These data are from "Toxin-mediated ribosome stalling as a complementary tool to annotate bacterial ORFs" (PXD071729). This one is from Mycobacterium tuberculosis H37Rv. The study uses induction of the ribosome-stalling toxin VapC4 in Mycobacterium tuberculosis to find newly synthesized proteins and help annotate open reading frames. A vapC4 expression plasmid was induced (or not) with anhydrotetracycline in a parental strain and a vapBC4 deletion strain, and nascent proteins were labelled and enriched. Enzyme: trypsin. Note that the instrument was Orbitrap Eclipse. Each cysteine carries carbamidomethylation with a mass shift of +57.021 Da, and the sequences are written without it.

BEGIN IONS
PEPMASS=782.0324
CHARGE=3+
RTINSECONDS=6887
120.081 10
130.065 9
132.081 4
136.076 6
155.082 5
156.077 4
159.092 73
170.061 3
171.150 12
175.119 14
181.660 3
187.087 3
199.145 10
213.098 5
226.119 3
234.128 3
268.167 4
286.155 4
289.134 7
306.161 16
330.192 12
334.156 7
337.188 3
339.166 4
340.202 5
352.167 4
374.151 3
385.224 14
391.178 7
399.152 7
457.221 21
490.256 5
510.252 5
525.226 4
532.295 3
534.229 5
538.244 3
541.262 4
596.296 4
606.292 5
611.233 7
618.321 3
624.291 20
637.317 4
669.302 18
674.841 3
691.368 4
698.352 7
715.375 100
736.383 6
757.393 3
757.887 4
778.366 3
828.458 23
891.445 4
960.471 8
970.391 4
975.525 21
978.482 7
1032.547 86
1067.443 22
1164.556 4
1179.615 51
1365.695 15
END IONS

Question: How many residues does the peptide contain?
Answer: Residue count: 22.

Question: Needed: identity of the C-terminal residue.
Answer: Histidine (H).

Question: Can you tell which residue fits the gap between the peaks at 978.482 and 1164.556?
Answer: For a gap of 186.074, the match is tryptophan (W), with residue mass 186.079.

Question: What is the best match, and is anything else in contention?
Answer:
1. SHGWGVPGLSWLPGEDPDPFGH (prob. 99%)

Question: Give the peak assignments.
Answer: 156.08: y_1+; 213.10: y_2+; 457.22: y_4+; 669.30: y_6+; 970.39: y_9+; 1067.44: y_10+; 534.23: y_10++; 525.23: b_5+; 624.29: b_6+; 778.37: b_8+; 891.45: b_9+; 978.48: b_10+; 1164.56: b_11+; 352.17: b_7-H2O++; 960.47: b_10-H2O+; 596.30: a_6+; 268.17: internal PGL; 399.15: internal PGED; 611.23: internal PGEDPD; 120.08: F immonium; 159.09: W immonium
Likely interfering peptide: VVWFGFIPQSIDR, charge 2, m/z 782.42; its peaks: 175.12: y_1+; 199.15: b_2+; 385.22: b_3+; 532.30: b_4+; 618.32: y_5+; 715.38: y_6+; 736.38: b_6+; 828.46: y_7+; 975.53: y_8+; 1032.55: y_9+; 1179.62: y_10+; 1365.70: y_11+